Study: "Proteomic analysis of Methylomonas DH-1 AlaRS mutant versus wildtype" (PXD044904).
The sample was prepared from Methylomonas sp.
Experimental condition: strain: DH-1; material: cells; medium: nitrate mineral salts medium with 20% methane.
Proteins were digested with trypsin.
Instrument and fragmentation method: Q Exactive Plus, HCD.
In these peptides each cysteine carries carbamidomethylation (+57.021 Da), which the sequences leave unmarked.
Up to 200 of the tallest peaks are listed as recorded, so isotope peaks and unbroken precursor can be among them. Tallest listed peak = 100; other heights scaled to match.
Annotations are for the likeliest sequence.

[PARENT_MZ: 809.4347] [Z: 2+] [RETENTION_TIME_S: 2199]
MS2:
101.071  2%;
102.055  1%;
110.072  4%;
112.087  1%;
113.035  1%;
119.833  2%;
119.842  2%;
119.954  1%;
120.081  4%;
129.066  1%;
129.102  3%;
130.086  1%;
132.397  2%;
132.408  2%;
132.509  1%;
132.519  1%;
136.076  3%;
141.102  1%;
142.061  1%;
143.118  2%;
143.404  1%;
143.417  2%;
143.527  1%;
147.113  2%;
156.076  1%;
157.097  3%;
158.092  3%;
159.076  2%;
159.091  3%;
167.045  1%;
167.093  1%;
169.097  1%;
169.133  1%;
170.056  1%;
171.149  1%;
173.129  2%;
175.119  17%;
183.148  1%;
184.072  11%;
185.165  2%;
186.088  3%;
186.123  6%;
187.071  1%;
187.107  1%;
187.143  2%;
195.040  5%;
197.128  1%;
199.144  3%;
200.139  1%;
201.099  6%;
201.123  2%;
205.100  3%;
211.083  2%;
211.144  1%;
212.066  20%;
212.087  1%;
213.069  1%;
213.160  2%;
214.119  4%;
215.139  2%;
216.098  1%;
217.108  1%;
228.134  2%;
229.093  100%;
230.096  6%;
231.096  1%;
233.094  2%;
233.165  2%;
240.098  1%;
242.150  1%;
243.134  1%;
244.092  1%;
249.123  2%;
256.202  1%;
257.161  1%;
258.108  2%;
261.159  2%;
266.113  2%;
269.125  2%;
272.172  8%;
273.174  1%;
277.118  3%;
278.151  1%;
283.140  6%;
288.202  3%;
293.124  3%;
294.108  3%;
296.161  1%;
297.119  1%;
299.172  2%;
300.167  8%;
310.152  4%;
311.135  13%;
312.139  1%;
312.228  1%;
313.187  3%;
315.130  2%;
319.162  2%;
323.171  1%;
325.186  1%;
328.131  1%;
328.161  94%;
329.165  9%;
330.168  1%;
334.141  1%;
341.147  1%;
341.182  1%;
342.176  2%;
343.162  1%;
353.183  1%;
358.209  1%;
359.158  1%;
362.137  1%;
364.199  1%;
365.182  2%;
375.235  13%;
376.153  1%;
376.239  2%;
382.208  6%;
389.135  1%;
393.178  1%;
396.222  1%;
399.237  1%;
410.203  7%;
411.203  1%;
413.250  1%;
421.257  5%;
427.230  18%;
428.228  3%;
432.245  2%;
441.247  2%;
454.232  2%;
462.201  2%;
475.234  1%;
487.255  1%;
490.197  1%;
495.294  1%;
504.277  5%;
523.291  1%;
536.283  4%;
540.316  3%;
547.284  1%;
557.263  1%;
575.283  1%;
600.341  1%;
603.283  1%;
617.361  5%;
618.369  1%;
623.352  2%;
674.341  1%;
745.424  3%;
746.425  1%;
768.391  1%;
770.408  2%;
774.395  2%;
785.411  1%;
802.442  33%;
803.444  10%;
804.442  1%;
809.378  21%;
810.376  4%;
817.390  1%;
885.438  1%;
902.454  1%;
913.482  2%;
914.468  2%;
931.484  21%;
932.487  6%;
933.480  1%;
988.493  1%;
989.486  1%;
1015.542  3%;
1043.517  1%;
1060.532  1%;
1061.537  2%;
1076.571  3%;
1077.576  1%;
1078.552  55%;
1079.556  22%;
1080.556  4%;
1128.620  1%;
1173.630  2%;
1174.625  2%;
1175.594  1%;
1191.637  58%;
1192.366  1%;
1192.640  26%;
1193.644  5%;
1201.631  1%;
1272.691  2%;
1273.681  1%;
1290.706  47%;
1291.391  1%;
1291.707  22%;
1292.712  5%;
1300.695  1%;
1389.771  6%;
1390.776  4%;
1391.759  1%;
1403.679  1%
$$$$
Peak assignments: 175.119 -> y1, 288.202 -> y2, 375.235 -> y3, 504.277 -> y4, 617.361 -> y5, 745.424 -> y6, 802.442 -> y7, 931.484 -> y8, 1078.552 -> y9, 1191.637 -> y10, 1290.706 -> y11, 1389.771 -> y12, 229.093 -> b2, 328.161 -> b3, 427.230 -> b4, 540.316 -> b5, 158.092 -> y1-NH3, 358.209 -> y3-NH3, 487.255 -> y4-NH3, 600.341 -> y5-NH3, 785.411 -> y7-NH3, 913.482 -> y8-H2O, 1173.630 -> y10-H2O, 1272.691 -> y11-H2O, 211.083 -> b2-H2O, 212.066 -> b2-NH3, 310.152 -> b3-H2O, 311.135 -> b3-NH3, 410.203 -> b4-NH3, 523.291 -> b5-NH3, 201.099 -> a2, 300.167 -> a3, 399.237 -> a4, 159.076 -> int. EG-CO, 171.149 -> int. VV-CO, 173.129 -> int. SL-CO, 185.165 -> int. VI-CO, 186.088 -> int. GQ, 186.123 -> int. NV-CO, 187.071 -> int. EG, 199.144 -> int. VV, 201.123 -> int. SL, 213.160 -> int. VI, 214.119 -> int. NV, 215.139 -> int. LE-CO, 233.165 -> int. IF-CO, 242.150 -> int. QL, 243.134 -> int. LE, 249.123 -> int. FE-CO, 261.159 -> int. IF, 277.118 -> int. FE, 297.119 -> int. EGQ-H2O, 299.172 -> int. GQL, 312.228 -> int. VVI, 313.187 -> int. NVV, 315.130 -> int. EGQ, 330.168 -> int. LES, 334.141 -> int. FEG, 462.201 -> int. FEGQ, 101.071 -> Imm-Q, 102.055 -> Imm-E, 112.087 -> Imm-R-NH3, 120.081 -> Imm-F, 213.069 -> b2-NH3 13C, 230.096 -> b2 13C, 312.139 -> b3-NH3 13C, 329.165 -> b3 13C, 376.239 -> y3 13C, 411.203 -> b4-NH3 13C, 618.369 -> y5 13C, 746.425 -> y6 13C, 803.444 -> y7 13C, 804.442 -> y7 13C2, 932.487 -> y8 13C, 1079.556 -> y9 13C, 1080.556 -> y9 13C2, 1174.625 -> y10-H2O 13C, 1192.640 -> y10 13C, 1193.644 -> y10 13C2, 1291.707 -> y11 13C, 1292.712 -> y11 13C2, 1390.776 -> y12 13C
ID: NNVVIFEGQLESLR
P(correct): 0.99
Mods: none
Calculated mass: 1616.8522 Da
Error: +1.6 ppm
From protein: Translation initiation factor IF-2 (infB, A0A291IKU9)
Residues the ladder does not order: none